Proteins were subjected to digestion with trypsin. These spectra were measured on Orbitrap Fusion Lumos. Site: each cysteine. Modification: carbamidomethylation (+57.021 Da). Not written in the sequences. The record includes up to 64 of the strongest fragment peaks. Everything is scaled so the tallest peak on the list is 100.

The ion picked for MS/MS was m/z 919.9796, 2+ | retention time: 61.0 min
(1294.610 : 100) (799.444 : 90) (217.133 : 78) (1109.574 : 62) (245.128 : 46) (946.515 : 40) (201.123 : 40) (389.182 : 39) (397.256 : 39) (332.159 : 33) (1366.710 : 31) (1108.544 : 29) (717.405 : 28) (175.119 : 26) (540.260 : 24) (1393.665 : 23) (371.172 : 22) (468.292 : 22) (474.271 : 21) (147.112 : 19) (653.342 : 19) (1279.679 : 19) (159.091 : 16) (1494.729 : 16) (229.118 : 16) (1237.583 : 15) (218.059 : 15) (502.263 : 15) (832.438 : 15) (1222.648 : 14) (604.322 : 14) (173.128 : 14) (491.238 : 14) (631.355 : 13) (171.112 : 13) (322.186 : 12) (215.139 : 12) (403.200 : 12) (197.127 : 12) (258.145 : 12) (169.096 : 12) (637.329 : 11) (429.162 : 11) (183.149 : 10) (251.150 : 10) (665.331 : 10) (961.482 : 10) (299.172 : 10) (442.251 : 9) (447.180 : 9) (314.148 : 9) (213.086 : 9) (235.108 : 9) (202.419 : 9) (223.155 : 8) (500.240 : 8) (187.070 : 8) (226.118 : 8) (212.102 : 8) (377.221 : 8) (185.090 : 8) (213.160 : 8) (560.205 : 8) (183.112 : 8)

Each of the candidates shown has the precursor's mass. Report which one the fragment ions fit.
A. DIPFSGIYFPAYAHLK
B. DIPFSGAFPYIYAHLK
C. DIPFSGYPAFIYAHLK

A, namely DIPFSGIYFPAYAHLK. b and y ions that find a matching peak: 11 for A, 8 for B and 8 for C.

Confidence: firm
Assigned peaks: 147.112 -> y1 | 397.256 -> y3 | 468.292 -> y4 | 631.355 -> y5 | 799.444 -> y7 | 946.515 -> y8 | 1109.574 -> y9 | 1222.648 -> y10 | 1279.679 -> y11 | 1366.710 -> y12 | 229.118 -> b2 | 201.123 -> a2 | 258.145 -> int(SGI) | 314.148 -> int(PFS-H2O) | 322.186 -> int(AHL) | 332.159 -> int(PFS) | 389.182 -> int(PFSG) | 403.200 -> int(PAYA) | 502.263 -> int(PFSGI) | 653.342 -> int(PAYAHL) | 665.331 -> int(PFSGIY)